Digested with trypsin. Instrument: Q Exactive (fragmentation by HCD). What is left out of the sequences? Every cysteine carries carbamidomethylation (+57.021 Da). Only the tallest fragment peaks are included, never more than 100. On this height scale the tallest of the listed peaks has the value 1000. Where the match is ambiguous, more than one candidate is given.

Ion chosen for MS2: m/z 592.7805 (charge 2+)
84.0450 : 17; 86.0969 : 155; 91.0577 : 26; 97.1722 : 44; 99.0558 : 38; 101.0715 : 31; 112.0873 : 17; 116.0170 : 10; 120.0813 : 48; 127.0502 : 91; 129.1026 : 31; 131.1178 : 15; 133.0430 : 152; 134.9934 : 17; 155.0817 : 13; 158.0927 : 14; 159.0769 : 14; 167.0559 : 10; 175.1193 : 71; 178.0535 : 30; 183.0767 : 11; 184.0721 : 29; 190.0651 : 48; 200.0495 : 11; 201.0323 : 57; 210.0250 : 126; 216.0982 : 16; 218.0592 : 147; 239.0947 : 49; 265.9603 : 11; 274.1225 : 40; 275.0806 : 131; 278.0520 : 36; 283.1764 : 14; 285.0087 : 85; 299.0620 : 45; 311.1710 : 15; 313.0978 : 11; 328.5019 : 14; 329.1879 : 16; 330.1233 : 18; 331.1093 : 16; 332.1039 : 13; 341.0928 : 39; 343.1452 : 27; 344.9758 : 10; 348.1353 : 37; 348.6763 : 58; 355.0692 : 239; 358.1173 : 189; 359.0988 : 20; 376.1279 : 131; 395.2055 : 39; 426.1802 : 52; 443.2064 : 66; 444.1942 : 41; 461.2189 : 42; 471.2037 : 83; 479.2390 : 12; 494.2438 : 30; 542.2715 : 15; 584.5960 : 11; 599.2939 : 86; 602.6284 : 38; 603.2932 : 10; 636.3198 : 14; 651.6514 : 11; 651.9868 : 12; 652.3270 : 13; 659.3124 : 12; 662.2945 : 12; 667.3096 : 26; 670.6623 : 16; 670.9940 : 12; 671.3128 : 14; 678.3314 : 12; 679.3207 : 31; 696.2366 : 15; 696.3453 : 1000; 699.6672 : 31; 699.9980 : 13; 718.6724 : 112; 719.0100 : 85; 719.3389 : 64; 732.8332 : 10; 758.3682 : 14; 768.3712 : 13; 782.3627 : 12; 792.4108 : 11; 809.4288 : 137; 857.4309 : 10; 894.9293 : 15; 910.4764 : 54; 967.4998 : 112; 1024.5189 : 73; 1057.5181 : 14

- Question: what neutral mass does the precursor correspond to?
  1183.546 Da, where the mass equals 2 times (m/z − 1.00728).

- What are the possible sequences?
  CGGTLPGFGYR
Match probability: 99%

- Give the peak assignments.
  86.0969 immonium L/I, 112.0873 immonium R-NH3, 120.0813 immonium F, 133.0430 a1, 155.0817 int(PG), 158.0927 y1-NH3, 159.0769 int(GT), 175.1193 y1, 190.0651 a2, 200.0495 b2-H2O, 216.0982 int(GGT), 218.0592 b2, 275.0806 b3, 348.1353 a4, 348.6763 y6²⁺, 358.1173 b4-H2O, 376.1279 b4, 395.2055 y3, 471.2037 b5-H2O, 542.2715 y4, 599.2939 y5, 679.3207 y6-NH3, 696.3453 y6, 809.4288 y7, 910.4764 y8, 967.4998 y9, 1024.5189 y10